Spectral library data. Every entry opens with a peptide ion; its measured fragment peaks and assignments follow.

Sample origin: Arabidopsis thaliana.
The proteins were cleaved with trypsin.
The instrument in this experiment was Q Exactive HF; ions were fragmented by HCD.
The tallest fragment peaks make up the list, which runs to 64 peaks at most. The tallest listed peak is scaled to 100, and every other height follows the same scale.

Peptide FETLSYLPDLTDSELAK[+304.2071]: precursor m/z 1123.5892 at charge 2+
(120.0808,48) (imm. F);(136.0756,25) (imm. Y);(187.1440,12) (internal TL-CO)
(213.0866,36) (internal PD);(215.1386,20) (internal TL);(223.1077,8) (internal SY-CO)
(230.1702,13);(231.0972,6) (internal ET);(249.1233,15) (a2)
(251.1030,18) (internal SY);(261.1598,8);(277.1179,55) (b2)
(277.1538,8) (internal YL);(284.1599,18) (internal TLS-H2O);(301.7783,12)
(302.1701,13) (internal TLS);(305.2137,14) (cleaved tag);(326.1706,23) (internal LPD)
(334.1397,7);(346.1753,26) (internal LSY-H2O);(360.1548,57) (b3-H2O)
(363.1340,11);(364.1854,18) (internal LSY);(378.1654,42) (b3)
(380.1602,13);(388.2869,11);(395.1915,7)
(409.2064,7);(427.2174,8) (internal PDLT);(429.2123,9)
(434.2558,6);(445.2431,6);(446.2268,8)
(447.1857,6);(447.2227,15);(451.3190,100) (y1)
(473.2398,12) (b4-H2O);(509.2008,8);(522.3564,79) (y2)
(524.2343,7);(542.2495,18);(560.2697,6) (b5-H2O)
(575.2126,7);(576.2692,8);(592.2392,16)
(610.2451,9);(628.3342,6);(634.3746,7)
(635.4398,46) (y3);(678.3135,7);(705.3210,10)
(723.3324,10) (b6-H2O);(740.3106,8);(758.3160,11)
(764.4797,13) (y4);(851.5140,43) (y5);(966.5404,20) (y6)
(1067.6089,21);(1068.5908,12);(1180.6780,15) (y8)
(1375.7749,6);(1392.7493,68) (y10);(1505.8691,8)
(1506.8745,9)
Est. probability: 0.99

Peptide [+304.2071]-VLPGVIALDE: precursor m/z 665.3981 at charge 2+
(102.0555,4) (imm. E);(104.0534,1);(110.0717,2)
(120.0811,9);(136.0759,5);(148.0605,7) (y1)
(155.0816,6) (internal PG);(157.1337,14) (internal IA-CO);(159.0919,2)
(175.1192,3);(182.0452,2);(183.1130,3)
(183.1496,2);(185.0560,3);(185.1287,14) (internal IA)
(201.1237,6) (internal LD-CO);(203.0660,2);(217.0827,2)
(226.1553,6);(228.0505,2);(229.1187,11) (internal LD)
(230.1706,7);(245.0772,6) (y2-H2O);(254.1502,6) (internal PGV)
(263.0876,19) (y2);(300.1552,5) (internal ALD);(305.2144,8) (cleaved tag)
(307.7129,3);(336.2245,7);(339.2396,3)
(367.2338,2) (internal LPGV);(371.7614,6);(376.1734,2) (y3)
(376.2877,6) (a1);(385.7585,7);(388.2880,3)
(403.2766,2);(404.2828,37) (b1);(418.2985,2)
(438.2706,2) (internal PGVIA);(451.3199,14);(461.3047,2)
(489.3715,2) (a2);(516.3647,3);(517.3674,62) (b2)
(548.3742,2);(564.4039,2);(576.3311,5)
(580.3622,3);(590.2941,3);(670.4395,4)
(671.4412,75) (b4);(703.3768,2);(742.5149,15) (a5)
(769.5070,5);(770.5090,100) (b5);(804.4406,5)
(807.3979,2);(875.4783,5);(883.5934,6) (b6)
(888.4572,2);(954.6306,5) (b7);(959.4948,2)
(988.5693,1)
Est. probability: 0.99

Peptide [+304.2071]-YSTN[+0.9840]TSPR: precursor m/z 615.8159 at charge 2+
(112.0873,4) (imm. R-NH3);(115.0869,2);(140.0820,2)
(158.0924,3) (y1-NH3);(173.1496,2);(175.1189,9) (y1)
(212.1391,3);(230.1703,28);(248.1945,2)
(255.1454,21) (y2-NH3);(272.1718,8) (y2);(305.2140,19) (cleaved tag)
(342.1772,4) (y3-NH3);(359.2031,3) (y3);(376.2509,3)
(388.2879,3);(398.2154,2);(406.2624,2)
(416.2261,4);(430.2401,4);(434.2569,9)
(440.2826,8) (a1);(441.2856,12);(442.2405,3) (y4-H2O)
(451.3195,7);(460.2511,100) (y4);(468.2774,17) (b1)
(469.2808,31);(487.2914,4);(508.3414,7)
(529.2726,4);(541.3281,3);(555.3083,3) (b2)
(557.2679,3) (y5-H2O);(558.2516,2) (y5-NH3);(575.2783,8) (y5)
(584.3470,12);(594.2857,2);(598.3217,8)
(637.3845,3);(656.3591,3) (b3);(674.3665,2)
(695.3321,2);(723.3279,4);(763.3570,2) (y7)
(771.3839,16) (b4);(797.4142,5);(872.4316,2) (b5)
(926.4547,2);(959.4664,2) (b6);(1001.4900,4)
(1007.5510,2);(1010.5599,4);(1011.5663,5)
(1012.5688,5);(1056.5168,2) (b7);(1057.5215,3) (b7 isotope)
(1058.5176,3) (b7 2nd isotope);(1070.5247,7);(1071.5343,8)
(1073.5425,12);(1074.5469,18);(1075.5518,27)
(1077.5345,5)
Est. probability: 0.99

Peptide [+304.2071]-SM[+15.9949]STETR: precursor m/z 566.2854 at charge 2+
(101.0715,5);(102.0555,3) (imm. E);(110.0717,22)
(112.0874,4) (imm. R-NH3);(158.0925,8) (y1-NH3);(175.1192,30) (y1)
(230.1706,11);(232.1774,3);(240.0984,4)
(259.1403,11) (y2-NH3);(276.1667,39) (y2);(305.2142,5) (cleaved tag)
(309.2133,3);(322.2413,7);(323.2252,10)
(364.2518,8) (a1);(378.2673,3);(382.2263,5)
(392.2460,4) (b1);(406.2614,3);(433.1508,3)
(451.3201,5);(453.2529,13);(477.2210,5)
(478.2239,6);(498.2474,3);(505.2158,4)
(506.2571,5) (y4);(512.2741,7);(525.2856,3)
(533.2100,17);(533.7670,53);(534.2877,100) (parent-CH4SO^2)
(538.3523,9);(549.3317,4);(558.7735,4)
(593.2422,3);(593.2975,3);(601.2580,7)
(603.3459,3);(625.3839,12);(635.2567,12)
(650.3109,9);(663.3629,3) (b4-CH4SO);(719.2772,4)
(792.4063,12) (b5-CH4SO);(837.3602,3);(838.4021,6)
(892.4153,3);(894.4356,4);(895.4311,7)
(906.3936,11);(907.4127,10);(908.4067,14)
(909.4054,16);(910.4269,22);(911.4290,36)
(912.4481,56);(938.4163,3);(939.4247,4)
(940.4382,4);(973.4801,4);(975.4465,5)
(976.4453,9)
Est. probability: 0.99

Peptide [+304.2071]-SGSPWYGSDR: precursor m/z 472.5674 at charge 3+
(102.0555,15);(110.0718,34);(112.0874,8) (imm. R-NH3)
(115.0870,6);(116.0710,8);(119.0496,8)
(120.0812,12);(125.0713,10);(136.0759,100) (imm. Y)
(158.0926,16) (y1-NH3);(159.0919,80) (imm. W);(170.0602,13)
(175.1192,64) (y1);(187.0868,10);(199.1445,16)
(203.1182,6);(207.6429,7);(221.0924,5) (internal YG)
(221.6405,7);(230.1706,19);(247.1116,25)
(256.1447,9) (internal PW-CO);(271.1749,13);(273.1197,11) (y2-NH3)
(284.1395,10) (internal PW);(294.1774,6);(299.6848,9)
(305.2145,32) (cleaved tag);(360.1993,14);(362.2361,40)
(376.2882,5);(377.1787,6) (y3);(388.2878,11)
(392.2464,16) (b1);(404.2829,15);(417.1719,9) (y4-NH3)
(418.2986,8);(433.2734,10);(434.1996,59) (y4)
(449.2680,29) (b2);(451.3201,43);(490.2950,16)
(497.3050,24);(508.3056,35) (a3);(508.3428,5)
(518.2899,46) (b3-H2O);(520.2307,27);(525.3000,28)
(535.2912,5);(536.3007,97) (b3);(538.3521,8)
(580.2359,8) (y5-NH3);(580.3622,6);(588.3375,6)
(597.2632,63) (y5);(598.3618,14);(625.3637,7)
(639.3417,5);(649.2736,7);(653.3579,11)
(663.3635,9);(706.2938,27);(783.3419,17) (y6)
(791.4393,8)
Est. probability: 0.99